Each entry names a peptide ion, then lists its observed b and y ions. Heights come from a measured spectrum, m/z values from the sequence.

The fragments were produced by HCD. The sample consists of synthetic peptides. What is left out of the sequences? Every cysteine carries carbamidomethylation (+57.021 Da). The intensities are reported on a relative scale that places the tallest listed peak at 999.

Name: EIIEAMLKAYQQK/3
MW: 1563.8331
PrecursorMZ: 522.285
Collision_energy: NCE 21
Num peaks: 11
243.134 110 b2+
383.216 30 y6++
439.758 50 y7++
505.279 170 y8++
540.797 450 y9++
566.293 20 y4+
605.318 999 y10++
637.330 50 y5+
661.860 729 y11++
718.403 10 y12++
765.425 10 y6+

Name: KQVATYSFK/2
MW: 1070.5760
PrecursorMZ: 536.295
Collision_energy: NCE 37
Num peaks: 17
147.113 878 y1+
257.161 272 b2+
294.181 817 y2+
323.166 30 y5++
356.229 121 b3+
381.213 999 y3+
427.266 91 b4+
463.243 121 b8++
528.314 91 b5+
544.277 575 y4+
645.324 515 y5+
691.377 91 b6+
716.361 848 y6+
778.409 91 b7+
815.430 969 y7+
925.478 151 b8+
943.488 333 y8+

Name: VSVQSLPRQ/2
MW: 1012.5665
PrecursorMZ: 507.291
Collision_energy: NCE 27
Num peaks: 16
147.076 30 y1+
187.108 230 b2+
286.176 30 b3+
303.178 10 y2+
364.706 160 y6++
400.230 559 y3+
414.235 270 b4+
457.756 40 y8++
501.267 30 b5+
513.314 190 y4+
600.346 999 y5+
614.351 20 b6+
728.405 759 y6+
827.473 230 y7+
867.505 30 b8+
914.505 220 y8+

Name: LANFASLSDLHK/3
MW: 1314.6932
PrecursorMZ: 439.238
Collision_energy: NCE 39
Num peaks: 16
147.113 280 y1+
185.128 380 b2+
284.172 999 y2+
299.171 310 b3+
300.161 80 y5++
356.703 20 y6++
397.256 400 y3+
400.219 30 y7++
446.240 120 b4+
512.283 110 y4+
566.293 60 y10++
599.315 519 y5+
712.399 180 y6+
799.431 370 y7+
870.468 220 y8+
1017.536 20 y9+